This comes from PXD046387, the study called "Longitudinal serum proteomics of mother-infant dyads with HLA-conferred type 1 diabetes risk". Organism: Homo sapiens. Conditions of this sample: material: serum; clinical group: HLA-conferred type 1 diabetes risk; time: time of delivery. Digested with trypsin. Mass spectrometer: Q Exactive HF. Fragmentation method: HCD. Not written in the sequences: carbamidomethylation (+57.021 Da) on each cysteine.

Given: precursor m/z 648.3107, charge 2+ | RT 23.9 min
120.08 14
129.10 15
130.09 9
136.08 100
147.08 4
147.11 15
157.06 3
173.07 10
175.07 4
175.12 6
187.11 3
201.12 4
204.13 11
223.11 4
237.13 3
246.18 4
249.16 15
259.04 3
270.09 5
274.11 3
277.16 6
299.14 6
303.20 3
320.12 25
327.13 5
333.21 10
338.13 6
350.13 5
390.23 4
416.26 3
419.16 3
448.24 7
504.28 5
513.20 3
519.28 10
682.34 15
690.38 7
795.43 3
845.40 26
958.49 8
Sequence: SSYIYYADSVK
Confidence: 99%
Chemical formula: C60H86N12O20
Monoisotopic mass: 1294.6081 Da
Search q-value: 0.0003
Protein's organism: Homo sapiens
Neutral mass: 1294.607 Da
Residues whose order the peaks leave open: none
Ion assignments:
120.08 14 ?
129.10 15 y1-H2O
130.09 9 y1-NH3
136.08 100 immonium Y
147.08 4 a2
147.11 15 y1
157.06 3 b2-H2O
173.07 10 ?
175.07 4 b2
175.12 6 ?
187.11 3 internal SV
201.12 4 ?
204.13 11 ?
223.11 4 ?
237.13 3 ?
246.18 4 y2
249.16 15 internal YI-CO
259.04 3 ?
270.09 5 ?
274.11 3 internal ADS
277.16 6 internal YI
299.14 6 internal YY-CO
303.20 3 ?
320.12 25 b3-H2O
327.13 5 internal YY
333.21 10 y3
338.13 6 b3
350.13 5 internal YAD
390.23 4 ?
416.26 3 ?
419.16 3 ?
448.24 7 y4
504.28 5 ?
513.20 3 internal YYAD
519.28 10 y5
682.34 15 y6
690.38 7 ?
795.43 3 ?
845.40 26 y7
958.49 8 y8